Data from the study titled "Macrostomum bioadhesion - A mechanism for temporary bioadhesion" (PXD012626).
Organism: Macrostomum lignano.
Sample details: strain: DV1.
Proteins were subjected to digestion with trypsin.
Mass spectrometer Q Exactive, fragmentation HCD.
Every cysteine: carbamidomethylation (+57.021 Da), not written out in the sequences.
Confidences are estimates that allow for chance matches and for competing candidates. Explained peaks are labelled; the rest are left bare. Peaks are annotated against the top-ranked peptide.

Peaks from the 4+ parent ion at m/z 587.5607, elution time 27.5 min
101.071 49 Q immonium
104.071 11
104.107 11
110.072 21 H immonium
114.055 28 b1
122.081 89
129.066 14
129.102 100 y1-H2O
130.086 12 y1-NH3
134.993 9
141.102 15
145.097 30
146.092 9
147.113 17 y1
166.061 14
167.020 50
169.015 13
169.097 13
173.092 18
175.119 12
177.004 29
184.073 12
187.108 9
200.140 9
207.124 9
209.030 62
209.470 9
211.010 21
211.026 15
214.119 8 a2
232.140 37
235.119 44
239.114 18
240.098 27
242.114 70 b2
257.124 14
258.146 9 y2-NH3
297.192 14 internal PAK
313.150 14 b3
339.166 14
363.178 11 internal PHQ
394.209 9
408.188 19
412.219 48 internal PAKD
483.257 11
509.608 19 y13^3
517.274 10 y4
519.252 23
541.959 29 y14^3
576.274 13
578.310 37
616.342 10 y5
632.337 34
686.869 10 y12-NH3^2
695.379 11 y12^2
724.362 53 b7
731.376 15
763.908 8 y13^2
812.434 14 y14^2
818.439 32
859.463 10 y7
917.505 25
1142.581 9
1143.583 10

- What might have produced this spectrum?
  - [+42.0106]-AQAPAKDPHQFVGVKDVNQQK, probability 99%

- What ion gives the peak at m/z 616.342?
  What appears at m/z 616.342 is y5, namely the last 5 residues (VNQQK), charge 1+.

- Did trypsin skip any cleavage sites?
  2, located after K6 and K15.

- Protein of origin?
  Small ribosomal subunit protein eS19 (A0A1I8H6S6), residues 705 to 725 (other genes whose proteins hold it: 1).